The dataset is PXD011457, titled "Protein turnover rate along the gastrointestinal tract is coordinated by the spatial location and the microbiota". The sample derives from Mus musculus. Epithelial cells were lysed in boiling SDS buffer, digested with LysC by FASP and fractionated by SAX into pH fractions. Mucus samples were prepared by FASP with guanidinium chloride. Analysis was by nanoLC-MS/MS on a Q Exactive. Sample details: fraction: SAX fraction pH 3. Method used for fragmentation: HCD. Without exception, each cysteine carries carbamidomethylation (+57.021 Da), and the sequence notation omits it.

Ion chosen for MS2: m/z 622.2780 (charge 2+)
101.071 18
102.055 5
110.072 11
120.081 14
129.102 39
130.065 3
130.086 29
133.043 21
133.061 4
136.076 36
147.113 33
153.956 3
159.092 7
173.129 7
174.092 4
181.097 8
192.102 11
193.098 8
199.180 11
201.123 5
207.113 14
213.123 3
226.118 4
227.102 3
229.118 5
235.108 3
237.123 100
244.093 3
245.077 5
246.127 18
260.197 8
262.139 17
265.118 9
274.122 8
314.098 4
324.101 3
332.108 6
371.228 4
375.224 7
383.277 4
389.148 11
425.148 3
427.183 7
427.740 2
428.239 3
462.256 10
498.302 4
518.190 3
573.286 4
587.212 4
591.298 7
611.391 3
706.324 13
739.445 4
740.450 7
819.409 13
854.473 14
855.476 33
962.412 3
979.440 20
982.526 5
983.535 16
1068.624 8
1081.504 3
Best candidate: TYCLDESIDK
Certainty: 99%
Other candidates: nothing close
PTMs: only the fixed ones
Calculated monoisotopic mass: 1242.5438 Da
Assignments:
101.071 18 ?
102.055 5 E immonium
110.072 11 ?
120.081 14 ?
129.102 39 y1-H2O
130.065 3 ?
130.086 29 y1-NH3
133.043 21 C(cam) immonium
133.061 4 ?
136.076 36 Y immonium
147.113 33 y1
153.956 3 ?
159.092 7 ?
173.129 7 int(SI-CO)
174.092 4 ?
181.097 8 ?
192.102 11 ?
193.098 8 ?
199.180 11 ?
201.123 5 int(SI)
207.113 14 ?
213.123 3 ?
226.118 4 ?
227.102 3 ?
229.118 5 int(LD)
235.108 3 ?
237.123 100 a2
244.093 3 ?
245.077 5 int(DE)
246.127 18 int(CL-CO)
260.197 8 ?
262.139 17 y2
265.118 9 b2
274.122 8 int(CL)
314.098 4 int(DES-H2O)
324.101 3 int(YC)
332.108 6 int(DES)
371.228 4 ?
375.224 7 y3
383.277 4 ?
389.148 11 int(CLD)
425.148 3 b3
427.183 7 ?
427.740 2 ?
428.239 3 ?
462.256 10 y4
498.302 4 ?
518.190 3 int(CLDE)
573.286 4 y5-H2O
587.212 4 ?
591.298 7 y5
611.391 3 ?
706.324 13 y6
739.445 4 ?
740.450 7 ?
819.409 13 y7
854.473 14 ?
855.476 33 ?
962.412 3 y8-NH3
979.440 20 y8
982.526 5 ?
983.535 16 ?
1068.624 8 ?
1081.504 3 ?